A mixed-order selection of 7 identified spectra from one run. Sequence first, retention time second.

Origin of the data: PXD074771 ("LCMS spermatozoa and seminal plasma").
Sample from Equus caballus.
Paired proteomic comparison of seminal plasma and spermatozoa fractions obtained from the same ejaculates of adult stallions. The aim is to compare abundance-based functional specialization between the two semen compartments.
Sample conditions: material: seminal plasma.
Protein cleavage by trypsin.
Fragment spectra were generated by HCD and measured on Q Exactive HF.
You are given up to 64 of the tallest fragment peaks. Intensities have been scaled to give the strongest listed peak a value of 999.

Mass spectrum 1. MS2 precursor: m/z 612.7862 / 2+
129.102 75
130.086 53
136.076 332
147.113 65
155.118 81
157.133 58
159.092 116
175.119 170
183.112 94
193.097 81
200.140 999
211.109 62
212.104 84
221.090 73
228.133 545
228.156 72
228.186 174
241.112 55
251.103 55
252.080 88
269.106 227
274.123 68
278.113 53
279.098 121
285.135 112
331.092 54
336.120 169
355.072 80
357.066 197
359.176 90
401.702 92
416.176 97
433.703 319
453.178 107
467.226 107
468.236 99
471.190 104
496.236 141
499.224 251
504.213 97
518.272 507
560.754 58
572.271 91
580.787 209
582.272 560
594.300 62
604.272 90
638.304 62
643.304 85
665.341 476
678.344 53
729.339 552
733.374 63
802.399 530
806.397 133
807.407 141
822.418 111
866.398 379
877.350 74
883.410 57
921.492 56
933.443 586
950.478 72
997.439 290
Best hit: NIMHFPM(ox)YR - 99%
Fragment annotation:
129.102 75 unknown
130.086 53 unknown
136.076 332 imm. Y
147.113 65 unknown
155.118 81 unknown
157.133 58 unknown
159.092 116 unknown
175.119 170 y(1)
183.112 94 unknown
193.097 81 unknown
200.140 999 a(2)
211.109 62 b(2)-NH3
212.104 84 unknown
221.090 73 unknown
228.133 545 b(2)
228.156 72 unknown
228.186 174 unknown
241.112 55 int(MH-CO)
251.103 55 unknown
252.080 88 unknown
269.106 227 int(MH)
274.123 68 unknown
278.113 53 unknown
279.098 121 unknown
285.135 112 int(HF)
331.092 54 unknown
336.120 169 unknown
355.072 80 unknown
357.066 197 unknown
359.176 90 b(3)
401.702 92 y(6)-CH4SO++
416.176 97 int(MHF)
433.703 319 y(6)++
453.178 107 unknown
467.226 107 y(7)-CH4SO++
468.236 99 a(4)
471.190 104 unknown
496.236 141 b(4)
499.224 251 y(7)++
504.213 97 unknown
518.272 507 y(4)-CH4SO
560.754 58 unknown
572.271 91 unknown
580.787 209 precursor-CH4SO++
582.272 560 y(4)
594.300 62 unknown
604.272 90 precursor-NH3++
638.304 62 unknown
643.304 85 b(5)
665.341 476 y(5)-CH4SO
678.344 53 unknown
729.339 552 y(5)
733.374 63 unknown
802.399 530 y(6)-CH4SO
806.397 133 unknown
807.407 141 unknown
822.418 111 unknown
866.398 379 y(6)
877.350 74 unknown
883.410 57 unknown
921.492 56 unknown
933.443 586 y(7)-CH4SO
950.478 72 unknown
997.439 290 y(7)
RT: 28.0 min

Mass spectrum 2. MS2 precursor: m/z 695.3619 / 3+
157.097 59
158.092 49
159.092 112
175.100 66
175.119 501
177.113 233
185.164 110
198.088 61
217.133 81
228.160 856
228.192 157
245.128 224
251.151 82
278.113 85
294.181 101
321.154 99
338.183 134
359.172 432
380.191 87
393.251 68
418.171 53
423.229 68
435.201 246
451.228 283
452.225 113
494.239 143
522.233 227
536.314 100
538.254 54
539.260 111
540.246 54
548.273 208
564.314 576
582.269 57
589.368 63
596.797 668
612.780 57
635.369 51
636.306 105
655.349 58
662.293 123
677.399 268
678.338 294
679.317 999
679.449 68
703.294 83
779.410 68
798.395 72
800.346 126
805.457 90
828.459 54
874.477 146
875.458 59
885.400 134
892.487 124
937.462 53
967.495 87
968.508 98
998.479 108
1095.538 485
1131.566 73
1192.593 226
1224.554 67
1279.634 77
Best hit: LHEAIIQSPPIDDFDVFK - 99%
Fragment annotation:
157.097 59 unknown
158.092 49 unknown
159.092 112 unknown
175.100 66 unknown
175.119 501 unknown
177.113 233 unknown
185.164 110 unknown
198.088 61 unknown
217.133 81 unknown
228.160 856 unknown
228.192 157 unknown
245.128 224 unknown
251.151 82 b(2)
278.113 85 unknown
294.181 101 y(2)
321.154 99 unknown
338.183 134 unknown
359.172 432 unknown
380.191 87 b(3)
393.251 68 y(3)
418.171 53 unknown
423.229 68 unknown
435.201 246 unknown
451.228 283 b(4)
452.225 113 unknown
494.239 143 unknown
522.233 227 unknown
536.314 100 unknown
538.254 54 int(PPIDD)
539.260 111 y(9)-H2O++
540.246 54 unknown
548.273 208 y(9)++
564.314 576 b(5)
582.269 57 unknown
589.368 63 unknown
596.797 668 y(10)++
612.780 57 unknown
635.369 51 unknown
636.306 105 unknown
655.349 58 y(5)
662.293 123 unknown
677.399 268 b(6)
678.338 294 unknown
679.317 999 unknown
679.449 68 unknown
703.294 83 int(PIDDFD)
779.410 68 unknown
798.395 72 unknown
800.346 126 unknown
805.457 90 b(7)
828.459 54 unknown
874.477 146 b(8)-H2O
875.458 59 b(8)-NH3
885.400 134 y(7)
892.487 124 b(8)
937.462 53 unknown
967.495 87 unknown
968.508 98 unknown
998.479 108 y(8)
1095.538 485 y(9)
1131.566 73 unknown
1192.593 226 y(10)
1224.554 67 unknown
1279.634 77 y(11)
RT: 42.1 min

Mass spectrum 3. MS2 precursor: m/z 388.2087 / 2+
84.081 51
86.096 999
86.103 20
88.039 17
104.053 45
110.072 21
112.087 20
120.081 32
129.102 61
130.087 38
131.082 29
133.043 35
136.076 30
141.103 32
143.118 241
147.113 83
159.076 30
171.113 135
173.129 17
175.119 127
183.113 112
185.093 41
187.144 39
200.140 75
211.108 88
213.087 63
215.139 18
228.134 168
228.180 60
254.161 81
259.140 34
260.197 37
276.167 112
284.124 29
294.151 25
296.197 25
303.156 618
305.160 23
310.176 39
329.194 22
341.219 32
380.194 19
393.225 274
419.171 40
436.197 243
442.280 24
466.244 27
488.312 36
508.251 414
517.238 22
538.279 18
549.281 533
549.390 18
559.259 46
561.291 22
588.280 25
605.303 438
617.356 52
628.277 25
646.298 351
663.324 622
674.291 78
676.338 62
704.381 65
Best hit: VAPDAFR - 98%
Fragment annotation:
84.081 51 unknown
86.096 999 unknown
86.103 20 unknown
88.039 17 imm. D
104.053 45 unknown
110.072 21 unknown
112.087 20 imm. R-NH3
120.081 32 imm. F
129.102 61 unknown
130.087 38 unknown
131.082 29 unknown
133.043 35 unknown
136.076 30 unknown
141.103 32 unknown
143.118 241 a(2)
147.113 83 unknown
159.076 30 unknown
171.113 135 b(2)
173.129 17 unknown
175.119 127 y(1)
183.113 112 unknown
185.093 41 unknown
187.144 39 unknown
200.140 75 unknown
211.108 88 unknown
213.087 63 unknown
215.139 18 unknown
228.134 168 unknown
228.180 60 unknown
254.161 81 unknown
259.140 34 unknown
260.197 37 unknown
276.167 112 unknown
284.124 29 int(APD)
294.151 25 y(5)-H2O++
296.197 25 unknown
303.156 618 y(5)++
305.160 23 y(2)-NH3
310.176 39 unknown
329.194 22 unknown
341.219 32 unknown
380.194 19 unknown
393.225 274 y(3)
419.171 40 unknown
436.197 243 unknown
442.280 24 unknown
466.244 27 unknown
488.312 36 unknown
508.251 414 y(4)
517.238 22 unknown
538.279 18 unknown
549.281 533 unknown
549.390 18 unknown
559.259 46 unknown
561.291 22 unknown
588.280 25 y(5)-NH3
605.303 438 y(5)
617.356 52 unknown
628.277 25 unknown
646.298 351 unknown
663.324 622 unknown
674.291 78 unknown
676.338 62 y(6)
704.381 65 unknown
RT: 18.4 min

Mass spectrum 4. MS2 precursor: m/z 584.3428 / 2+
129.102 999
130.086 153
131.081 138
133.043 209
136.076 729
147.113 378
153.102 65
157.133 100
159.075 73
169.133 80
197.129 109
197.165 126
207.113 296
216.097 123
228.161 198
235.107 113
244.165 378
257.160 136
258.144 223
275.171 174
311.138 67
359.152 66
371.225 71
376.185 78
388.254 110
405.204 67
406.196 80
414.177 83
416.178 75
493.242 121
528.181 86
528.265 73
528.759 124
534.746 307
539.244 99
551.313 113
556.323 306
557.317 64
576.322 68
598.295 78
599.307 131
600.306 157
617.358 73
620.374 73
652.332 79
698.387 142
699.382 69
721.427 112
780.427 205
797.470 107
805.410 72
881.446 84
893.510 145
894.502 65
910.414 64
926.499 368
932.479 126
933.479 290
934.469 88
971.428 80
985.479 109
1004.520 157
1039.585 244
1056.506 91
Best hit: KLEVFYIQK - 99%
Fragment annotation:
129.102 999 y(1)-H2O
130.086 153 y(1)-NH3
131.081 138 unknown
133.043 209 unknown
136.076 729 imm. Y
147.113 378 y(1)
153.102 65 unknown
157.133 100 unknown
159.075 73 unknown
169.133 80 unknown
197.129 109 unknown
197.165 126 unknown
207.113 296 unknown
216.097 123 unknown
228.161 198 unknown
235.107 113 unknown
244.165 378 unknown
257.160 136 y(2)-H2O
258.144 223 y(2)-NH3
275.171 174 y(2)
311.138 67 unknown
359.152 66 unknown
371.225 71 b(3)
376.185 78 int(EVF)
388.254 110 y(3)
405.204 67 unknown
406.196 80 unknown
414.177 83 unknown
416.178 75 unknown
493.242 121 unknown
528.181 86 unknown
528.265 73 unknown
528.759 124 unknown
534.746 307 unknown
539.244 99 unknown
551.313 113 y(4)
556.323 306 unknown
557.317 64 unknown
576.322 68 unknown
598.295 78 unknown
599.307 131 unknown
600.306 157 unknown
617.358 73 b(5)
620.374 73 unknown
652.332 79 unknown
698.387 142 y(5)
699.382 69 unknown
721.427 112 unknown
780.427 205 b(6)
797.470 107 y(6)
805.410 72 unknown
881.446 84 unknown
893.510 145 b(7)
894.502 65 unknown
910.414 64 unknown
926.499 368 y(7)
932.479 126 unknown
933.479 290 unknown
934.469 88 unknown
971.428 80 unknown
985.479 109 unknown
1004.520 157 unknown
1039.585 244 y(8)
1056.506 91 unknown
RT: 29.0 min

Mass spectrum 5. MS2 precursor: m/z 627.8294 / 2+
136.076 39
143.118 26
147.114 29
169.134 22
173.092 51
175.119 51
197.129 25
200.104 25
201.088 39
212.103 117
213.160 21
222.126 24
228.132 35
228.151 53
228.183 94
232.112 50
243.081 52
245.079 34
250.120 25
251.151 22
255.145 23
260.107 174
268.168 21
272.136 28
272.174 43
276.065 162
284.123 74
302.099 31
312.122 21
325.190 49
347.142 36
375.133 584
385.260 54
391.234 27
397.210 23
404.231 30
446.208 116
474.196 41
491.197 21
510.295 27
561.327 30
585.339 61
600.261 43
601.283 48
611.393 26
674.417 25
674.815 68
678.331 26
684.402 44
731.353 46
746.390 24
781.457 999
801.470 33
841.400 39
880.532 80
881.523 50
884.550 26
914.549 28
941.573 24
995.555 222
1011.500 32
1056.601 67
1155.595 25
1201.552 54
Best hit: VC(cam)DVPVAELPR - 99%
Fragment annotation:
136.076 39 unknown
143.118 26 unknown
147.114 29 unknown
169.134 22 int(VP-CO)
173.092 51 int(AE-CO)
175.119 51 y(1)
197.129 25 int(VP)
200.104 25 unknown
201.088 39 int(AE)
212.103 117 unknown
213.160 21 unknown
222.126 24 unknown
228.132 35 unknown
228.151 53 unknown
228.183 94 unknown
232.112 50 a(2)
243.081 52 unknown
245.079 34 unknown
250.120 25 unknown
251.151 22 unknown
255.145 23 y(2)-NH3
260.107 174 b(2)
268.168 21 int(PVA)
272.136 28 unknown
272.174 43 y(2)
276.065 162 int(C(cam)D)
284.123 74 unknown
302.099 31 unknown
312.122 21 unknown
325.190 49 unknown
347.142 36 a(3)
375.133 584 b(3)
385.260 54 y(3)
391.234 27 y(7)++
397.210 23 int(PVAE)
404.231 30 unknown
446.208 116 a(4)
474.196 41 b(4)
491.197 21 unknown
510.295 27 int(PVAEL)
561.327 30 unknown
585.339 61 y(5)
600.261 43 unknown
601.283 48 unknown
611.393 26 unknown
674.417 25 unknown
674.815 68 unknown
678.331 26 unknown
684.402 44 y(6)
731.353 46 unknown
746.390 24 unknown
781.457 999 y(7)
801.470 33 unknown
841.400 39 unknown
880.532 80 y(8)
881.523 50 unknown
884.550 26 unknown
914.549 28 unknown
941.573 24 unknown
995.555 222 y(9)
1011.500 32 unknown
1056.601 67 unknown
1155.595 25 y(10)
1201.552 54 unknown
RT: 31.6 min

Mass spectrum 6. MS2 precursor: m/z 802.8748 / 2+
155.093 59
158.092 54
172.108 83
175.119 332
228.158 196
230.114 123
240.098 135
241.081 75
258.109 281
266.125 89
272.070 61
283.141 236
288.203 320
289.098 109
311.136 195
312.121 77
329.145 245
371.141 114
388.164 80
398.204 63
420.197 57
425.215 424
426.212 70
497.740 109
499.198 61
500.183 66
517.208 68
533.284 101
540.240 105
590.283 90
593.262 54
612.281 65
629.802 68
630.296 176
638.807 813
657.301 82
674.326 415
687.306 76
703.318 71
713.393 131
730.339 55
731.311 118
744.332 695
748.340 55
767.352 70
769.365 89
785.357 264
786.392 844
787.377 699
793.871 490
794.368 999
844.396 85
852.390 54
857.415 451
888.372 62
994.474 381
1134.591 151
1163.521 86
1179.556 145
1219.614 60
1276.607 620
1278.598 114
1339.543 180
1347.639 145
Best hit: QEAPGQHLGFDYSR - 99%
Fragment annotation:
155.093 59 unknown
158.092 54 y(1)-NH3
172.108 83 unknown
175.119 332 y(1)
228.158 196 unknown
230.114 123 a(2)
240.098 135 b(2)-H2O
241.081 75 b(2)-NH3
258.109 281 b(2)
266.125 89 int(QH)
272.070 61 unknown
283.141 236 int(PGQ)
288.203 320 unknown
289.098 109 unknown
311.136 195 b(3)-H2O
312.121 77 b(3)-NH3
329.145 245 b(3)
371.141 114 unknown
388.164 80 unknown
398.204 63 unknown
420.197 57 int(PGQH)
425.215 424 y(3)
426.212 70 unknown
497.740 109 y(8)++
499.198 61 unknown
500.183 66 unknown
517.208 68 unknown
533.284 101 int(PGQHL)
540.240 105 y(4)
590.283 90 y(10)++
593.262 54 b(6)-H2O
612.281 65 unknown
629.802 68 y(11)-H2O++
630.296 176 y(11)-NH3++
638.807 813 y(11)++
657.301 82 unknown
674.326 415 y(12)++
687.306 76 y(5)
703.318 71 unknown
713.393 131 unknown
730.339 55 unknown
731.311 118 b(7)-NH3
744.332 695 y(6)
748.340 55 b(7)
767.352 70 unknown
769.365 89 unknown
785.357 264 unknown
786.392 844 unknown
787.377 699 unknown
793.871 490 precursor-H2O++
794.368 999 precursor-NH3++
844.396 85 b(8)-NH3
852.390 54 unknown
857.415 451 y(7)
888.372 62 unknown
994.474 381 y(8)
1134.591 151 unknown
1163.521 86 b(11)-NH3
1179.556 145 y(10)
1219.614 60 unknown
1276.607 620 y(11)
1278.598 114 unknown
1339.543 180 unknown
1347.639 145 y(12)
RT: 26.3 min

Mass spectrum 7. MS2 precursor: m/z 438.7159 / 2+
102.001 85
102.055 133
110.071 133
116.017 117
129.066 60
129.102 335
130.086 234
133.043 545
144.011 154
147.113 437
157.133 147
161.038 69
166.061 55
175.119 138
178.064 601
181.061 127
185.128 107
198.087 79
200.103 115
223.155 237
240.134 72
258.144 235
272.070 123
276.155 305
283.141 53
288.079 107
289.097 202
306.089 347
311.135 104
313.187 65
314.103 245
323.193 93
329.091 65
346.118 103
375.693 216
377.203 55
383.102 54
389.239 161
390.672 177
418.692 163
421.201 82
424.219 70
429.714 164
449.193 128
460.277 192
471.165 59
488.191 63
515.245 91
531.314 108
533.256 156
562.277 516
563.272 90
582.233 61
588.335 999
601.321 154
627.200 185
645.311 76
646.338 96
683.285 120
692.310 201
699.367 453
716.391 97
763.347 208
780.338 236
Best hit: C(cam)QGAALEK - 99%
Fragment annotation:
102.001 85 unknown
102.055 133 imm. E
110.071 133 unknown
116.017 117 unknown
129.066 60 unknown
129.102 335 y(1)-H2O
130.086 234 y(1)-NH3
133.043 545 a(1)
144.011 154 unknown
147.113 437 y(1)
157.133 147 unknown
161.038 69 unknown
166.061 55 unknown
175.119 138 unknown
178.064 601 unknown
181.061 127 unknown
185.128 107 unknown
198.087 79 unknown
200.103 115 int(GAA)
223.155 237 unknown
240.134 72 unknown
258.144 235 y(2)-H2O
272.070 123 b(2)-NH3
276.155 305 y(2)
283.141 53 unknown
288.079 107 unknown
289.097 202 b(2)
306.089 347 unknown
311.135 104 unknown
313.187 65 int(GAAL)
314.103 245 unknown
323.193 93 unknown
329.091 65 b(3)-NH3
346.118 103 b(3)
375.693 216 unknown
377.203 55 unknown
383.102 54 unknown
389.239 161 y(3)
390.672 177 unknown
418.692 163 unknown
421.201 82 unknown
424.219 70 unknown
429.714 164 precursor-H2O++
449.193 128 unknown
460.277 192 y(4)
471.165 59 b(5)-NH3
488.191 63 b(5)
515.245 91 unknown
531.314 108 y(5)
533.256 156 unknown
562.277 516 unknown
563.272 90 unknown
582.233 61 unknown
588.335 999 y(6)
601.321 154 unknown
627.200 185 unknown
645.311 76 unknown
646.338 96 unknown
683.285 120 unknown
692.310 201 unknown
699.367 453 y(7)-NH3
716.391 97 y(7)
763.347 208 unknown
780.338 236 unknown
RT: 8.5 min